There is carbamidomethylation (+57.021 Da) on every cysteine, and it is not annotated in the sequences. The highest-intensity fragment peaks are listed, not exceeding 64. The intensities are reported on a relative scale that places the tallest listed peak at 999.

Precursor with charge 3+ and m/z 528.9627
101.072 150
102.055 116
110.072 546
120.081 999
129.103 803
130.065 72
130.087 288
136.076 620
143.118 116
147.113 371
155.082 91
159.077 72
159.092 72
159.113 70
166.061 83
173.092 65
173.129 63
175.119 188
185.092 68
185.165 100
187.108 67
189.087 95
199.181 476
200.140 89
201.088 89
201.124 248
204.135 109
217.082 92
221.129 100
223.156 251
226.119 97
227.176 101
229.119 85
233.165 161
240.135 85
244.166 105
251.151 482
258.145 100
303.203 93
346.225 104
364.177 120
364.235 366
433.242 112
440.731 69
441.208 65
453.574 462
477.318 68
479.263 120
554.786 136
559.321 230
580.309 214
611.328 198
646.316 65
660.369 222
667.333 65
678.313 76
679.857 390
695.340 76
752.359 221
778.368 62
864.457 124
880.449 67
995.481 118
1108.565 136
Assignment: IIHLLDKGDFGTQK - 99%
PTMs: none; Chemical formula: C72H117N19O21; Monoisotopic mass: 1583.8671 Da; Mass error: -0.5 ppm; Matched intensity: 67%; Protein: Importin subunit alpha-3 (KPNA4, O00629); Observed mass: 1583.866 Da; Residues whose order the peaks leave open: G11-Q13
Marked peaks: 101.07 [immonium Q] | 110.07 [immonium H] | 120.08 [immonium F] | 129.10 [y1-H2O] | 130.09 [y1-NH3] | 147.11 [y1] | 159.08 [int. GT] | 199.18 [a2] | 201.12 [int. LD-CO] | 223.16 [int. IH-CO] | 227.18 [b2] | 229.12 [int. LD] | 251.15 [int. IH] | 258.15 [y2-NH3] | 346.23 [b3-H2O] | 364.24 [b3] | 433.24 [y4] | 440.73 [y8 2+] | 453.57 [y12 3+] | 477.32 [b4] | 479.26 [int. HLLD] | 554.79 [y10 2+] | 580.31 [y5] | 611.33 [y11 2+] | 678.31 [y6-NH3] | 679.86 [y12 2+] | 695.34 [y6] | 752.36 [y7] | 880.45 [y8] | 995.48 [y9] | 1108.57 [y10]

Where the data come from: The sample analysed here came from Homo sapiens. Conditions of this sample: material: bladder tissue; method: LC-MS/MS, Q Exactive HF. Fragmentation by HCD.